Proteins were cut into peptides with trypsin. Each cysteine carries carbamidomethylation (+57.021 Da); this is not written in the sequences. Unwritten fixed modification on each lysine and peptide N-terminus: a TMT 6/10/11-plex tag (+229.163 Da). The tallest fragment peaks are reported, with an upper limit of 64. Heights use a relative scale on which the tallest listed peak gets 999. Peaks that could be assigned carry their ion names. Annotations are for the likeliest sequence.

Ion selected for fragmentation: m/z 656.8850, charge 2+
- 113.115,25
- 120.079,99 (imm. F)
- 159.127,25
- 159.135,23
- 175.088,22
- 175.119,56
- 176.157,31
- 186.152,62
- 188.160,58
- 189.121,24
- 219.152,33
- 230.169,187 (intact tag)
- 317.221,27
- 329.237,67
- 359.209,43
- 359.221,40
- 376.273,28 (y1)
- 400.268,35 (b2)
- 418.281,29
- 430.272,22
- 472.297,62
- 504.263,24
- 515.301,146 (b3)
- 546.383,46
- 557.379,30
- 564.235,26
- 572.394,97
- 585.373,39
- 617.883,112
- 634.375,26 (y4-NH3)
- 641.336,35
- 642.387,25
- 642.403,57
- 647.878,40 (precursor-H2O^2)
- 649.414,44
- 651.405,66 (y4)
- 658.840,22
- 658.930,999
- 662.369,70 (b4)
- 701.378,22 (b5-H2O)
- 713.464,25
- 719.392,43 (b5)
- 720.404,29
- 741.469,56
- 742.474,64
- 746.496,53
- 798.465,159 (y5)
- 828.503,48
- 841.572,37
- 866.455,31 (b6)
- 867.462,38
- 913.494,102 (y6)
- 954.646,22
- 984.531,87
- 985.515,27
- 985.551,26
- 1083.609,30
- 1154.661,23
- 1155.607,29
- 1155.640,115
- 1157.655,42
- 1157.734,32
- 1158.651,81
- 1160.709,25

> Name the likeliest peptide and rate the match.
{"LGDFGFAK": "very strong, 98%"}